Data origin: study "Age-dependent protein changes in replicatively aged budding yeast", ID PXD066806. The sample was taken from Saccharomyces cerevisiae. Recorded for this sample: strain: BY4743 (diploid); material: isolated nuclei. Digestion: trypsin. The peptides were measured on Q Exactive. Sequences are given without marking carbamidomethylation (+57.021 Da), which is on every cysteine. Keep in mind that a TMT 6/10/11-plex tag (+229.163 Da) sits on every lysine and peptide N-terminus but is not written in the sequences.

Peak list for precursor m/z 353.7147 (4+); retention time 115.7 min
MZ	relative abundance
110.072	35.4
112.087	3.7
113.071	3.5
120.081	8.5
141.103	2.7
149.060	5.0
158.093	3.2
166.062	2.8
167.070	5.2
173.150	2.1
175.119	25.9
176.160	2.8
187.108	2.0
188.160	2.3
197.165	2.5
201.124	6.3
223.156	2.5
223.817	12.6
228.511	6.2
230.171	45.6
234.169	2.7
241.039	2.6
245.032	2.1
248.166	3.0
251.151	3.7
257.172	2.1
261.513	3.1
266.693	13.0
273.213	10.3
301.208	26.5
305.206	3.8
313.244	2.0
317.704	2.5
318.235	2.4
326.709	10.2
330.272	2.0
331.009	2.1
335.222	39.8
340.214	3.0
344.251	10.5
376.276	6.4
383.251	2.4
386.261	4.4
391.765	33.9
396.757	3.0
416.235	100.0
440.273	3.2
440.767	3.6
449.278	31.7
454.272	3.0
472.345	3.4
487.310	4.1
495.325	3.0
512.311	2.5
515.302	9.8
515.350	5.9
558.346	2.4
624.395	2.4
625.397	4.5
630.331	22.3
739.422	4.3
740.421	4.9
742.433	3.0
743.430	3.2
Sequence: ADVDLHKR
Certainty: confident
Competing matches: none
Theoretical neutral mass: 1410.8349 Da
Mass error: -3.7 ppm
Bond coverage: 7 of 7
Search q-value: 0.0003
Taxon: Saccharomyces cerevisiae
Neutral mass: 1410.830 Da
Peak labels: 416.235 b2 | 230.171 whole tag | 335.222 y3^2+ | 110.072 imm(H) | 391.765 y4^2+ | 449.278 y5^2+ | 301.208 b1 | 175.119 y1 | 630.331 b4 | 266.693 y2^2+ | 223.817 y3^3+ | 273.213 a1 | 326.709 y3-NH3^2+ | 515.302 b3 | 515.350 y2-NH3 | 487.310 a3 | 112.087 imm(R-NH3) | 251.151 int(LH) | 440.767 y5-NH3^2+ | 440.273 y5-H2O^2+ | 158.093 y1-NH3 | 261.513 y4^3+ | 495.325 int(HK) | 223.156 int(LH-CO) | 383.251 y4-NH3^2+